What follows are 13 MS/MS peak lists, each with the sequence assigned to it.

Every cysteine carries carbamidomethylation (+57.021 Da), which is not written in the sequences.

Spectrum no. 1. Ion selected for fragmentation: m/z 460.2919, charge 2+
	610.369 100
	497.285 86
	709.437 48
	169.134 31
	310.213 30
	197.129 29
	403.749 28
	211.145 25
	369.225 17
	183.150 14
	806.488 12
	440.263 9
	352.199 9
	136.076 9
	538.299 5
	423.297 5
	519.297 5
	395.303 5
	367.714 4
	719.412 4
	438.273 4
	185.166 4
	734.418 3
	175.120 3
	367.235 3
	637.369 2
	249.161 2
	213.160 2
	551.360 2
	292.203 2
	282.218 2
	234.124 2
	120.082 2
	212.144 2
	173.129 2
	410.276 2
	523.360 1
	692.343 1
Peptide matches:
1. LPVLGAPPR (99%)
Fragment matches: [(169.134, "PV-CO internal"), (175.120, "y1"), (183.150, "a2"), (185.166, "VL-CO internal"), (197.129, "PV internal"), (211.145, "b2"), (213.160, "VL internal"), (282.218, "a3"), (292.203, "b3-H2O"), (310.213, "b3"), (352.199, "y3-NH3"), (367.235, "PVLG internal"), (369.225, "y3"), (395.303, "a4"), (403.749, "y8++"), (423.297, "b4"), (438.273, "PVLGA internal"), (440.263, "y4"), (497.285, "y5"), (523.360, "a6"), (551.360, "b6"), (610.369, "y6"), (709.437, "y7"), (806.488, "y8")]

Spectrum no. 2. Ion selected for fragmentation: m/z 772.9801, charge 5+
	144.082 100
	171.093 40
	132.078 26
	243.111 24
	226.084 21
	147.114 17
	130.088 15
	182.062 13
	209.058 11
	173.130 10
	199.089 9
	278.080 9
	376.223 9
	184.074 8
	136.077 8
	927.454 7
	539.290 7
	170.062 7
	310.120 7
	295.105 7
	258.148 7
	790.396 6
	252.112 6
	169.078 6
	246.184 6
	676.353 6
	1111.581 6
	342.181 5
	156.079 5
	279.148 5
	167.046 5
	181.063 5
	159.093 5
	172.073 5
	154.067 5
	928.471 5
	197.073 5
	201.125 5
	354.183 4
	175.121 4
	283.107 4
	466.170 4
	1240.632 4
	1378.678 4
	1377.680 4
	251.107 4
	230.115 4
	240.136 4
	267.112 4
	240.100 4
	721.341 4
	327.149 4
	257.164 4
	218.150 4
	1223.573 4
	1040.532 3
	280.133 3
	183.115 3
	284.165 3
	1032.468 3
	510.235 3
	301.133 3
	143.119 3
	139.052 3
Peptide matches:
1. SRLTVDKSRWQEGNVFSCSVM(+15.99)HEALHNHYTQK (90%)
Fragment matches: [(130.088, "y1-NH3"), (136.077, "imm. Y"), (147.114, "y1"), (159.093, "imm. W"), (257.164, "y2-H2O"), (258.148, "y2-NH3"), (376.223, "y3"), (539.290, "y4"), (676.353, "y5"), (790.396, "y6"), (927.454, "y7"), (1040.532, "y8"), (1111.581, "y9"), (1240.632, "y10"), (1377.680, "y11"), (1378.678, "y11 M+1")]

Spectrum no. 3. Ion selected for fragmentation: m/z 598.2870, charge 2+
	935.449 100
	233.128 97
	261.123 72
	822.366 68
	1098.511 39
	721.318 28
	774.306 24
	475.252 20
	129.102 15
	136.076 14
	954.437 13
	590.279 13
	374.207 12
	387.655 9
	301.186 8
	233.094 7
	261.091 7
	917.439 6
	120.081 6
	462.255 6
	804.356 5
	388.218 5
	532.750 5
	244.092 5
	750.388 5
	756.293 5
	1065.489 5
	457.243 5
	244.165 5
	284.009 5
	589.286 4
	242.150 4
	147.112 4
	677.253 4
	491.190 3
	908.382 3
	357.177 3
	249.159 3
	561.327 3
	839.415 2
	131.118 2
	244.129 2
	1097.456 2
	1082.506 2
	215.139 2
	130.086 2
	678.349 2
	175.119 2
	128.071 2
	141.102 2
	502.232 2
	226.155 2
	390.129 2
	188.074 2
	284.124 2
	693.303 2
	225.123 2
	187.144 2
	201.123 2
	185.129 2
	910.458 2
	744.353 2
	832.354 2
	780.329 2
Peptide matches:
1. PYLTMDSSGPK (99%)
Fragment matches: [(129.102, "y1-H2O"), (130.086, "y1-NH3"), (136.076, "imm. Y"), (147.112, "y1"), (187.144, "LT-CO internal"), (215.139, "LT internal"), (226.155, "y2-H2O"), (233.094, "TM internal"), (233.128, "a2"), (244.165, "y2"), (261.123, "b2"), (301.186, "y3"), (374.207, "b3"), (388.218, "y4"), (457.243, "b4-H2O"), (475.252, "b4"), (589.286, "p-H2O++"), (590.279, "y6"), (721.318, "b6"), (804.356, "y8-H2O"), (822.366, "y8"), (917.439, "y9-H2O"), (935.449, "y9"), (1098.511, "y10")]

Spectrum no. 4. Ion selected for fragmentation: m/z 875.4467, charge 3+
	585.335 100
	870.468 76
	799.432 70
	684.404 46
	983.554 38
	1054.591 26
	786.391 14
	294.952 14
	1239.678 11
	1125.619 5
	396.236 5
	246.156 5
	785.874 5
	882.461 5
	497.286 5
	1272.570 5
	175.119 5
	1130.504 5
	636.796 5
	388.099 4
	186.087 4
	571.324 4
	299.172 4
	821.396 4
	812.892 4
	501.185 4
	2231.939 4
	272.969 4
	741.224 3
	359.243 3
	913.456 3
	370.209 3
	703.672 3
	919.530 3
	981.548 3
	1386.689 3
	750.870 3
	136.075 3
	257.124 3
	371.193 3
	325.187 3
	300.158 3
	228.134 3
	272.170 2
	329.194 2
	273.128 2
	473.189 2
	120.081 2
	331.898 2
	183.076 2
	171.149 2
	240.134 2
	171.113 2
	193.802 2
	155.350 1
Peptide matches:
1. TPAARPEDYEAALNAALADVPELAR (99%)
Fragment matches: [(136.075, "imm. Y"), (171.113, "a2"), (175.119, "y1"), (186.087, "NA internal"), (228.134, "LN internal"), (240.134, "PAA internal"), (246.156, "y2"), (257.124, "NAA internal"), (299.172, "ALN internal"), (300.158, "LAD internal"), (359.243, "y3"), (370.209, "AALN internal"), (371.193, "ALAD internal"), (396.236, "PAAR internal"), (497.286, "b5"), (585.335, "y5"), (636.796, "b12++"), (684.404, "y6"), (785.874, "b15++"), (799.432, "y7"), (812.892, "b16-NH3++"), (821.396, "b16++"), (870.468, "y8"), (913.456, "b18++"), (983.554, "y9"), (1054.591, "y10"), (1125.619, "y11"), (1130.504, "b10"), (1239.678, "y12")]

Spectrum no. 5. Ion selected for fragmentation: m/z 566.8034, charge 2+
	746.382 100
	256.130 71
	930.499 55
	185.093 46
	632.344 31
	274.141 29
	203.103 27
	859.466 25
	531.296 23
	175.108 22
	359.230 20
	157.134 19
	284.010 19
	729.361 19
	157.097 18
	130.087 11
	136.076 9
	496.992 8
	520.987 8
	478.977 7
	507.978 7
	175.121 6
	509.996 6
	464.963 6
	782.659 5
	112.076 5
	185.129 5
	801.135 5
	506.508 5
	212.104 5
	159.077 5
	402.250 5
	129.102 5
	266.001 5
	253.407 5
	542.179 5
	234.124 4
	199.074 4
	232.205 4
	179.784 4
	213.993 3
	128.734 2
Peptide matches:
1. TTAINTENIR (99%)
Fragment matches: [(157.134, "AI-CO internal"), (175.108, "a2"), (175.121, "y1"), (185.093, "b2-H2O"), (185.129, "AI internal"), (203.103, "b2"), (256.130, "b3-H2O"), (274.141, "b3"), (402.250, "y3"), (531.296, "y4"), (632.344, "y5"), (729.361, "y6-NH3"), (746.382, "y6"), (859.466, "y7"), (930.499, "y8")]

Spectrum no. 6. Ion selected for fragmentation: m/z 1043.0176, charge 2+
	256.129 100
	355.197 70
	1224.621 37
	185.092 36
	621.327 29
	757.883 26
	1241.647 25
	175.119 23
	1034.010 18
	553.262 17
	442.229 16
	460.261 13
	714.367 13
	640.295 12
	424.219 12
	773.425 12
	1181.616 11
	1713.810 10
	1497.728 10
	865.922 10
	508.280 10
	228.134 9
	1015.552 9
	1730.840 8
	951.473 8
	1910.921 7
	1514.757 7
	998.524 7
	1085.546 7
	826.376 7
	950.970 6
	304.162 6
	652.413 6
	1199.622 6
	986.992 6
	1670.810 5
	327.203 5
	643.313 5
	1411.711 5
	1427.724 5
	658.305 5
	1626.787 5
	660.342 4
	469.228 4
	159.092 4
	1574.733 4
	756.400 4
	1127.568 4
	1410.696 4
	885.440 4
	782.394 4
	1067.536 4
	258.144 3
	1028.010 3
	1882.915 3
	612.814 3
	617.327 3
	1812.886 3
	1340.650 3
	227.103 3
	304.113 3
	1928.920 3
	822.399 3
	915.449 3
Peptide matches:
1. (+42.01)-AAAVSESWPELELAERER (99%)
Fragment matches: [(159.092, "imm. W"), (175.119, "y1"), (185.092, "b2"), (227.103, "PE internal"), (228.134, "a3"), (256.129, "b3"), (258.144, "AVS internal"), (304.113, "SES internal"), (304.162, "y2"), (327.203, "a4"), (355.197, "b4"), (424.219, "b5-H2O"), (442.229, "b5"), (460.261, "y3"), (469.228, "PELE internal"), (553.262, "b6-H2O"), (612.814, "y10-NH3++"), (621.327, "y10++"), (640.295, "b7-H2O"), (643.313, "y5-NH3"), (658.305, "b7"), (660.342, "y5"), (714.367, "y11++"), (756.400, "y6-NH3"), (757.883, "y12++"), (773.425, "y6"), (822.399, "y13++"), (826.376, "b8-H2O"), (865.922, "y14++"), (885.440, "y7-NH3"), (915.449, "y15++"), (950.970, "y16++"), (951.473, "y16++ M+1"), (998.524, "y8-NH3"), (1015.552, "y8"), (1034.010, "p-H2O++"), (1127.568, "y9-NH3"), (1224.621, "y10-NH3"), (1241.647, "y10"), (1410.696, "y11-NH3"), (1411.711, "y11-NH3 M+1"), (1427.724, "y11"), (1497.728, "y12-NH3"), (1514.757, "y12"), (1626.787, "y13-NH3"), (1713.810, "y14-NH3"), (1730.840, "y14"), (1812.886, "y15-NH3"), (1882.915, "y16-H2O"), (1910.921, "b17")]

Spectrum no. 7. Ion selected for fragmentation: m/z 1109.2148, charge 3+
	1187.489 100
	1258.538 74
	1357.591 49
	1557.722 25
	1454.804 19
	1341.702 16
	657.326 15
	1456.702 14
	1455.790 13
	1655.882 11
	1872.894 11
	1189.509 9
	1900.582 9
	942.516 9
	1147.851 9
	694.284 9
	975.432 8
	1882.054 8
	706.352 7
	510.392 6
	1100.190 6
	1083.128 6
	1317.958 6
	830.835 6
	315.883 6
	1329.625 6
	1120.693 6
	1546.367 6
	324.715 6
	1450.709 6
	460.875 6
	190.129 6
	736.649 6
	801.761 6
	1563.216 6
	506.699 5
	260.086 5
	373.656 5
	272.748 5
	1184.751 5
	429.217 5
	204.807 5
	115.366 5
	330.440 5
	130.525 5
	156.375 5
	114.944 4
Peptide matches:
1. STTPGRQITSGPSAIGGSITVVAPDSCAPCQPR (90%)
Fragment matches: [(657.326, "y5"), (942.516, "b9"), (975.432, "y8"), (1187.489, "y10"), (1258.538, "y11"), (1341.702, "b14"), (1357.591, "y12"), (1454.804, "b15"), (1456.702, "y13"), (1557.722, "y14"), (1655.882, "b18")]

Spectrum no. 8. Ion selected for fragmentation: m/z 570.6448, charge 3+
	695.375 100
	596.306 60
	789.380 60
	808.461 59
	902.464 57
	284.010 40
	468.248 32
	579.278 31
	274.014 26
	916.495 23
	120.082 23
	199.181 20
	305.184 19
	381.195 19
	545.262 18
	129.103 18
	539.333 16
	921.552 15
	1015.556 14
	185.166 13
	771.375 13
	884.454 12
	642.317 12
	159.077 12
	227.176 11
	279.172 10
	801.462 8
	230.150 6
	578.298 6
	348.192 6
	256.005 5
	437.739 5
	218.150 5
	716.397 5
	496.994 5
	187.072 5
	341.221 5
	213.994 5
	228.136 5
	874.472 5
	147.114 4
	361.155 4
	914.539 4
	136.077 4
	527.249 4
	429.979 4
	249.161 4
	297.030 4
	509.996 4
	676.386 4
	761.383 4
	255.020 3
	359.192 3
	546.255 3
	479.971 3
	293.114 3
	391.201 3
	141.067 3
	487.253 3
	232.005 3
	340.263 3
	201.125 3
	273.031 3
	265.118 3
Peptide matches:
1. GETKEPFLLVQYSAK (99%)
Fragment matches: [(120.082, "imm. F"), (129.103, "y1-H2O"), (136.077, "imm. Y"), (147.114, "y1"), (159.077, "a2"), (187.072, "b2"), (199.181, "LL-CO internal"), (201.125, "y2-NH3"), (218.150, "y2"), (227.176, "LL internal"), (228.136, "VQ internal"), (230.150, "TK internal"), (305.184, "y3"), (341.221, "LVQ internal"), (348.192, "y6++"), (359.192, "ETK internal"), (391.201, "VQY internal"), (468.248, "y4"), (527.249, "b5-H2O"), (545.262, "b5"), (578.298, "y5-H2O"), (579.278, "y5-NH3"), (596.306, "y5"), (642.317, "b6"), (695.375, "y6"), (761.383, "a7"), (771.375, "b7-H2O"), (789.380, "b7"), (808.461, "y7"), (874.472, "a8"), (884.454, "b8-H2O"), (902.464, "b8"), (921.552, "y8"), (1015.556, "b9")]

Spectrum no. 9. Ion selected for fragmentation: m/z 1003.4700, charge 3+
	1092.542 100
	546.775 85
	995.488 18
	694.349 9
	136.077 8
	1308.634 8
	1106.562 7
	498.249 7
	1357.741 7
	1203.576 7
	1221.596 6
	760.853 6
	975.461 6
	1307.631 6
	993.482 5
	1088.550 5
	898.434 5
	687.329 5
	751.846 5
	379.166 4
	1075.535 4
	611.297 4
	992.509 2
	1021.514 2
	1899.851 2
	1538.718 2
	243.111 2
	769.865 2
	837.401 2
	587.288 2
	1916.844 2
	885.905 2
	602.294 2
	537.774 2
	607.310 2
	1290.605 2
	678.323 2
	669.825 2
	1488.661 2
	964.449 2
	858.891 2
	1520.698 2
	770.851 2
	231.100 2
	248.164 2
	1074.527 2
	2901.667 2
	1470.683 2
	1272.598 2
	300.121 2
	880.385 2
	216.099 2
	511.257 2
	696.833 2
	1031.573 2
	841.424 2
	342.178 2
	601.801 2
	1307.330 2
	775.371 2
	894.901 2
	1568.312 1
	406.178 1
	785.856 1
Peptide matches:
1. EAPSPSHSSIIDSTEYSQPPGFSGSSQTK (90%)
Fragment matches: [(136.077, "imm. Y"), (216.099, "SQ internal"), (231.100, "TE internal"), (248.164, "y2"), (379.166, "YSQ internal"), (498.249, "y10++"), (537.774, "y11-H2O++"), (546.775, "y11++"), (601.801, "y12-H2O++"), (602.294, "b12-H2O++"), (607.310, "y6"), (611.297, "b12++"), (694.349, "y7"), (760.853, "b15-H2O++"), (769.865, "b15++"), (841.424, "y8"), (880.385, "b9"), (885.905, "b17-H2O++"), (894.901, "b17++"), (898.434, "y9"), (975.461, "b10-H2O"), (993.482, "b10"), (995.488, "y10"), (1074.527, "y11-H2O"), (1075.535, "y11-NH3"), (1088.550, "b11-H2O"), (1092.542, "y11"), (1106.562, "b11"), (1203.576, "b12-H2O"), (1221.596, "b12"), (1290.605, "b13-H2O"), (1307.631, "y13"), (1308.634, "b13"), (1470.683, "y14"), (1520.698, "b15-H2O"), (1538.718, "b15"), (1899.851, "b18-NH3"), (1916.844, "b18")]

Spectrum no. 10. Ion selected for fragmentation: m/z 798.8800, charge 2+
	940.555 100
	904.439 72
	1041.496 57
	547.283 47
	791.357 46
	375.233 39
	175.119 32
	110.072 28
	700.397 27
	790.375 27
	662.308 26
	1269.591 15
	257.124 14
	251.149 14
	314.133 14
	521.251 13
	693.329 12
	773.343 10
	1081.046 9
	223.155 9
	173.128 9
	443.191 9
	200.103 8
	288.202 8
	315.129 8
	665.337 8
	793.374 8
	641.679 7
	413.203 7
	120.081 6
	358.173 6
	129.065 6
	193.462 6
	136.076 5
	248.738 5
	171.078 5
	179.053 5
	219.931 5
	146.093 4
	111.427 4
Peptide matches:
1. GAQADLHIEDGDSIR (90%)
Fragment matches: [(110.072, "imm. H"), (129.065, "b2"), (175.119, "y1"), (200.103, "AQ internal"), (223.155, "LH-CO internal"), (251.149, "LH internal"), (257.124, "b3"), (288.202, "y2"), (315.129, "QAD internal"), (375.233, "y3"), (443.191, "b5"), (521.251, "y9++"), (547.283, "y5"), (662.308, "y6"), (665.337, "a7"), (693.329, "b7"), (773.343, "y7-H2O"), (790.375, "p-NH3++"), (791.357, "y7"), (904.439, "y8"), (1041.496, "y9"), (1269.591, "y11")]

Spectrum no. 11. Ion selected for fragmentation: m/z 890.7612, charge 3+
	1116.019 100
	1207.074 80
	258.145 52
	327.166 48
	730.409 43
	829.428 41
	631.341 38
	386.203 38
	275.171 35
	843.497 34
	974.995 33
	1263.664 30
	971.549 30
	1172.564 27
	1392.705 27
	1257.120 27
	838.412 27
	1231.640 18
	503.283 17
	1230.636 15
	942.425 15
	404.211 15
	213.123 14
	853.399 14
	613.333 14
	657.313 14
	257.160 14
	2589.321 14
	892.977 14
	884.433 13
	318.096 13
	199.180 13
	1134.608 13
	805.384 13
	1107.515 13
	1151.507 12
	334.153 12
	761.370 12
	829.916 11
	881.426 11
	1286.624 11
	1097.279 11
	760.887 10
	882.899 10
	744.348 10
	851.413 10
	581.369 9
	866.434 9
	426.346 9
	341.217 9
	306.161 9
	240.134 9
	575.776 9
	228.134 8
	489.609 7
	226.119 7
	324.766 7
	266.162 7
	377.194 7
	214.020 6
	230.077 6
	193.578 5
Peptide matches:
1. (+42.01)-VCICFYQHKEEYQLVQVEQK (99%)
Fragment matches: [(257.160, "y2-H2O"), (258.145, "y2-NH3"), (275.171, "y2"), (341.217, "QLV internal"), (386.203, "y3-H2O"), (404.211, "y3"), (503.283, "y4"), (613.333, "y5-H2O"), (631.341, "y5"), (730.409, "y6"), (760.887, "y12++"), (829.428, "y13++"), (843.497, "y7"), (971.549, "y8"), (974.995, "y15++"), (1134.608, "y9"), (1263.664, "y10"), (1392.705, "y11")]

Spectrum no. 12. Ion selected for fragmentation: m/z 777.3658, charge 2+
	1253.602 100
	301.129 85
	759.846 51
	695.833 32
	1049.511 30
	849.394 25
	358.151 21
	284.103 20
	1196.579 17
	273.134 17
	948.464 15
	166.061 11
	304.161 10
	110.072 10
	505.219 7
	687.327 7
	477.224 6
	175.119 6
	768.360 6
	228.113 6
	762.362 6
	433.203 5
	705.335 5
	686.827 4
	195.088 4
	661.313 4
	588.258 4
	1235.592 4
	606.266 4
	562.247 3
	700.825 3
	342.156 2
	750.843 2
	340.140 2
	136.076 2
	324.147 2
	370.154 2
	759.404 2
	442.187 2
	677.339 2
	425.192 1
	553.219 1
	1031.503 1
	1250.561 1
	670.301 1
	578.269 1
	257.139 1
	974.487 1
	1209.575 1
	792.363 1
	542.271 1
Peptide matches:
1. YHGFTVSTVEEER (99%)
Fragment matches: [(110.072, "imm. H"), (136.076, "imm. Y"), (175.119, "y1"), (195.088, "HG internal"), (273.134, "a2"), (301.129, "b2"), (304.161, "y2"), (340.140, "b3-H2O"), (342.156, "HGF internal"), (358.151, "b3"), (433.203, "y3"), (477.224, "a4"), (505.219, "b4"), (562.247, "y4"), (578.269, "a5"), (588.258, "b5-H2O"), (606.266, "b5"), (661.313, "y5"), (677.339, "a6"), (686.827, "y12-H2O++"), (687.327, "b6-H2O"), (695.833, "y12++"), (705.335, "b6"), (762.362, "y6"), (768.360, "p-H2O++"), (792.363, "b7"), (849.394, "y7"), (948.464, "y8"), (1031.503, "y9-H2O"), (1049.511, "y9"), (1196.579, "y10"), (1235.592, "y11-H2O"), (1250.561, "b11"), (1253.602, "y11")]

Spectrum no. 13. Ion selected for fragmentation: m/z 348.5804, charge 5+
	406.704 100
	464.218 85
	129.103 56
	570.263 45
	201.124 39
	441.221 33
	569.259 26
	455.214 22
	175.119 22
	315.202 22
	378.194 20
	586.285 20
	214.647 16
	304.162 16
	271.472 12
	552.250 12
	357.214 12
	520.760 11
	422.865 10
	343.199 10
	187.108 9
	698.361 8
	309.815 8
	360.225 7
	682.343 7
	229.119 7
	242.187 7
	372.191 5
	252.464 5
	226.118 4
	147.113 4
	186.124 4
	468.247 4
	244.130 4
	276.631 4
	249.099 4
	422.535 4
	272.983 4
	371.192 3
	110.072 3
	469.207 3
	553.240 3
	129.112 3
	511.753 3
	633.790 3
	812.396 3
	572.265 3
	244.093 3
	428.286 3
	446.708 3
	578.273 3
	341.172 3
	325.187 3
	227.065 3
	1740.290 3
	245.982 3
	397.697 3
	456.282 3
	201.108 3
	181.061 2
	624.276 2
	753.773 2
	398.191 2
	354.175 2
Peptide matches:
1. LKDVQDLDGGKEHER (99%)
Fragment matches: [(110.072, "imm. H"), (175.119, "y1"), (186.124, "GK internal"), (201.124, "DL-CO internal"), (229.119, "DL internal"), (242.187, "b2"), (244.093, "QD internal"), (244.130, "KD internal"), (252.464, "y6+++"), (271.472, "y7+++"), (276.631, "y4-H2O++"), (304.162, "y2"), (309.815, "y8+++"), (341.172, "y5-NH3++"), (343.199, "KDV internal"), (357.214, "b3"), (372.191, "GGKE internal"), (378.194, "y6++"), (397.697, "y7-H2O++"), (398.191, "y7-NH3++"), (406.704, "y7++"), (428.286, "a4"), (441.221, "y3"), (455.214, "y8-H2O++"), (456.282, "b4"), (464.218, "y8++"), (511.753, "y9-H2O++"), (520.760, "y9++"), (552.250, "y4-H2O"), (553.240, "y4-NH3"), (570.263, "y4"), (578.273, "y10++"), (633.790, "y11-NH3++"), (682.343, "b6-NH3"), (698.361, "y5"), (812.396, "y7")]

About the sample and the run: Sample from Homo sapiens. MS2 fragmentation method: HCD.